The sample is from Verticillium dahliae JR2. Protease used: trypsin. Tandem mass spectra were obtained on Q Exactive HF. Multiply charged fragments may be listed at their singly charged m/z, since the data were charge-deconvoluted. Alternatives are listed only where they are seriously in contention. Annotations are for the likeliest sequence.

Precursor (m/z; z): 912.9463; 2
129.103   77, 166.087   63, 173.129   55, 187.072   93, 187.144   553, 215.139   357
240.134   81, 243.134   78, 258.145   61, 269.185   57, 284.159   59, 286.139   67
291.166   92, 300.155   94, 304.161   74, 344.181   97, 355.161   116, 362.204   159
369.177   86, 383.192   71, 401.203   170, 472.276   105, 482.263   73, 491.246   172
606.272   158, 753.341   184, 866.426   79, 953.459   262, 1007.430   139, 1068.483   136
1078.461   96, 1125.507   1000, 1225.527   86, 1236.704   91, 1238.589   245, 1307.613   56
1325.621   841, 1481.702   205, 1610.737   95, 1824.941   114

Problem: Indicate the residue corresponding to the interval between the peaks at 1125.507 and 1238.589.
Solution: They sit 113.082 apart, and that matches leucine or isoleucine (L/I) (residue mass 113.084).

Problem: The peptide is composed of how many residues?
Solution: 18 residues in total.

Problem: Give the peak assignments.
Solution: y(3)+ +GSK = 291.166; y(4)+ +A = 362.204; y(5)+ +E = 491.246; y(6)+ +D = 606.272; y(7)+ +F = 753.341; y(8)+ +L = 866.426; y(9)+ +S = 953.459; y(10)+ +D = 1068.483; y(11)+ +G = 1125.507; y(12)+ +I = 1238.589; y(13)+ +S = 1325.621; y(15)+ +GV = 1481.702; b(2)+ +TL = 215.139; b(3)+ +E = 344.181; b(4)+ +G = 401.203; y(1)-H2O+ = 129.103; y(13)-H2O+ = 1307.613; b(4)-H2O+ = 383.192; b(5)-H2O+ = 482.263; a(2)+ = 187.144; internal-EG = 187.072; internal-SIG-H2O = 240.134; internal-LE = 243.134; internal-SIG = 258.145; internal-EGV = 286.139; internal-LEG = 300.155

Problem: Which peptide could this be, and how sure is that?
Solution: TLEGVSIGDSLFDEAGSK
Conf.: very strong

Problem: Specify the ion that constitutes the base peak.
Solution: m/z 1125.507 is assigned as y(11)+, that is, the last 11 residues (GDSLFDEAGSK), charge 1+.

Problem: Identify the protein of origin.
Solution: Phosphoglycerate kinase (BJF96_g5178, A0AA44WH10), residues 247 to 264; the same sequence is also encoded elsewhere (other genes: 1).

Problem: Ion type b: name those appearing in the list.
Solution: b2, b3 and b4.